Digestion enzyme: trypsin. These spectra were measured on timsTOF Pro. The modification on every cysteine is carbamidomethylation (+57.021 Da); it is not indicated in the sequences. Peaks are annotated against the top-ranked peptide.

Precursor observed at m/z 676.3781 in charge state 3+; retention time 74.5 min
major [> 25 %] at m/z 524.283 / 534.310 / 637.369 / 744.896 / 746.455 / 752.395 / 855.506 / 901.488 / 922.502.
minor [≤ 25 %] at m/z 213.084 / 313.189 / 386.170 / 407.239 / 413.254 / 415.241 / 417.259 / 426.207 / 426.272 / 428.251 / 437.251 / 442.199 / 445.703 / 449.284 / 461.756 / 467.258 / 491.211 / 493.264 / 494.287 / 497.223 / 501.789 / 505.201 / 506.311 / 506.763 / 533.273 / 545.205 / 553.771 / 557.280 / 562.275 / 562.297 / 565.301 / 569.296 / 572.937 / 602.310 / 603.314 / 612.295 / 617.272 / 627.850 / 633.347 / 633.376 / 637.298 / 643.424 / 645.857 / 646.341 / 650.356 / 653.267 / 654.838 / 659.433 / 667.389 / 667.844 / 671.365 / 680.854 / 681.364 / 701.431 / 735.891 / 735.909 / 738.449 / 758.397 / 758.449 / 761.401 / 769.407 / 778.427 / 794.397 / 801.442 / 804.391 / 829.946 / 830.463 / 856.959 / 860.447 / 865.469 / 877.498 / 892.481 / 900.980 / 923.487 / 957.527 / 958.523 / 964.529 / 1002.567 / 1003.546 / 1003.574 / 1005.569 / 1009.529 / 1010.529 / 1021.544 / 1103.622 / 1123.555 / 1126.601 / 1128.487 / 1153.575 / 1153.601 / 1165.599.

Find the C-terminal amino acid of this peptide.
Residue: arginine (R).

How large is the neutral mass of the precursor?
A neutral mass of 2026.112 Da follows from (m/z − 1.00728) × 3.

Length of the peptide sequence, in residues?
19 residues in total.

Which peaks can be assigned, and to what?
417.259,y3+
643.424,y5+
758.449,y6+
855.506,y7+
428.251,y7++
1002.567,y8+
501.789,y8++
1103.622,y9+
680.854,y12++
744.896,y13++
801.442,y14++
829.946,y15++
865.469,y16++
900.980,y17++
957.527,y18++
426.272,b5+
738.449,b8+
735.891,y13-H2O++
856.959,y16-NH3++
892.481,y17-NH3++
313.189,int(IQA)
1003.574,y8+ 13C

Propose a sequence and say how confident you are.
LLAAGIQADATFPDLLNKR
How sure: 99%

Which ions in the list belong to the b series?
b5 and b8.

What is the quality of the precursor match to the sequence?
Referenced to the computed m/z of 676.3810, the error is -4.3 ppm.

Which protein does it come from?
Protein DIS3 homolog (EDS130_LOCUS1070, A0A813N752, Adineta ricciae), residues 790 to 808; it is shared, with other genes numbering 1.